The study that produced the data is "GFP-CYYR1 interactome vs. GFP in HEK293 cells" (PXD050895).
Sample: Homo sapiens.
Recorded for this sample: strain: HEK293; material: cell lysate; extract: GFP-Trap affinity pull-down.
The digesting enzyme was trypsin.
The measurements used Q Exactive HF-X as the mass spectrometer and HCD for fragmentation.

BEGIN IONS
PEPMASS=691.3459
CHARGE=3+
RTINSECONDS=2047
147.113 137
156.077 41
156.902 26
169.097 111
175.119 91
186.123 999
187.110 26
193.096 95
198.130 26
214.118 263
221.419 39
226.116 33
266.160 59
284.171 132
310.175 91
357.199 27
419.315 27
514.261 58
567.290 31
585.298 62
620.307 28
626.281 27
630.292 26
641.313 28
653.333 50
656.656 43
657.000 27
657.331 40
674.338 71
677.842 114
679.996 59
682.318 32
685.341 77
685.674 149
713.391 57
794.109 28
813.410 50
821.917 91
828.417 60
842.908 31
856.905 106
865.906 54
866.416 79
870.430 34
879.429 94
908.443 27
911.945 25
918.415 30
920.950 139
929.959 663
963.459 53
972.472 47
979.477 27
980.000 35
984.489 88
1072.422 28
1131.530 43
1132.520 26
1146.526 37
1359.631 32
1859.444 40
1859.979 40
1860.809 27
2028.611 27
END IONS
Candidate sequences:
1. NVTDSLRESEIDKATEHK [99%]
Chemical formula: C85H142N26O34; Monoisotopic mass: 2071.0182 Da; Precursor mass error: -1.1 ppm; Share of listed intensity explained: 64%; Bond coverage: 11 of 17; Organism: Homo sapiens
Fragment ions: 186.123 a2; 929.959 y16^2; 214.118 b2; 685.674 p-17^3; 920.950 y16-18^2; 147.113 y1; 284.171 y2; 879.429 y15^2; 821.917 y14^2; 685.341 p-18^3; 585.298 y5; 828.417 y7; 266.160 y2-18; 514.261 y4; 713.391 y6; 963.459 b17^2; 813.410 y14-17^2; 653.333 y17^3; 1131.530 b10; 870.430 y15-18^2; 1359.631 b12; 567.290 y5-18; 620.307 y16^3; 357.199 y6^2